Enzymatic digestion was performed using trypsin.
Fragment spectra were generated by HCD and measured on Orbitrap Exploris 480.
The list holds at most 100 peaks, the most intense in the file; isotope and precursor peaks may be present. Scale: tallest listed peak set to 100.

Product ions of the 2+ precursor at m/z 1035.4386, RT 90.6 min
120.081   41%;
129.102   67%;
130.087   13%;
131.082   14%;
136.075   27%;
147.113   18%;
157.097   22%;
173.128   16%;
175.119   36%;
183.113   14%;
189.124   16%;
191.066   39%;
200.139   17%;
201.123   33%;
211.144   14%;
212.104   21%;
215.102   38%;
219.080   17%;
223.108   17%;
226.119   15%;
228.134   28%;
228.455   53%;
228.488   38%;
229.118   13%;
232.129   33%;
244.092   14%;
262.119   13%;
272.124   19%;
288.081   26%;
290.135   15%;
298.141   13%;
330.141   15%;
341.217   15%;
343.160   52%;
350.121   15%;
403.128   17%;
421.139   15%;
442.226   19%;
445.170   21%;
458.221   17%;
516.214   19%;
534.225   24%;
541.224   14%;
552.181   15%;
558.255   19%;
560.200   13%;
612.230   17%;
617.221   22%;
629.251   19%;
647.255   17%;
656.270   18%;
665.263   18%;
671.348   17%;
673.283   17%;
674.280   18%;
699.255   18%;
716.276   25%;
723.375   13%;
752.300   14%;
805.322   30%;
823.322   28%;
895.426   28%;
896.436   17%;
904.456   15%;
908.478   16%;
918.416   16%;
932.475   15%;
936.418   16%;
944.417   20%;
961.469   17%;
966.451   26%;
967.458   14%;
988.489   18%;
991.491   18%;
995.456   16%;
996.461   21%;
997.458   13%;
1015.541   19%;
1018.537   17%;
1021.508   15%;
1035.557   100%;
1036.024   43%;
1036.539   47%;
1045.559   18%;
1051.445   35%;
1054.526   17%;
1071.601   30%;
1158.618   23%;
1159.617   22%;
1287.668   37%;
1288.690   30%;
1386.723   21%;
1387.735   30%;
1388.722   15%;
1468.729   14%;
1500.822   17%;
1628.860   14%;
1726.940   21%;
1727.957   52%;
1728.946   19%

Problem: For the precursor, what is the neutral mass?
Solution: The value is 2068.863 Da, the product of (m/z − 1.00728) and 2.

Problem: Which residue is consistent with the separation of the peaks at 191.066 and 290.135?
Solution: Difference 99.069, in line with valine (V) (residue mass 99.068).

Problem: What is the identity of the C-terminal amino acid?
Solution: Aspartate, i.e. D.

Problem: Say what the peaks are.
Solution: y2 (191.07), y3 (290.14), b2 (201.12), b5 (534.23), b6 (665.26), b7 (752.30), b9 (936.42), b10 (1051.45), y3-H2O (272.12), b2-H2O (183.11), b3-H2O (298.14), b5-H2O (516.21), b6-H2O (647.26), b8-H2O (805.32), b9-H2O (918.42), a2 (173.13)

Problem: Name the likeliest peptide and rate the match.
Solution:
* LSDSMMSALDLSGNADDGVGD: 99%

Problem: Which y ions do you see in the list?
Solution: y2 and y3.

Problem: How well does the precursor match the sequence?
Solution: The error is +3.0 ppm, given a calculated m/z of 1035.4355.

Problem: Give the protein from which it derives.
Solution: Guanine nucleotide-binding protein-like 3-like protein (GNL3L, Q9NVN8), residues 562 to 582.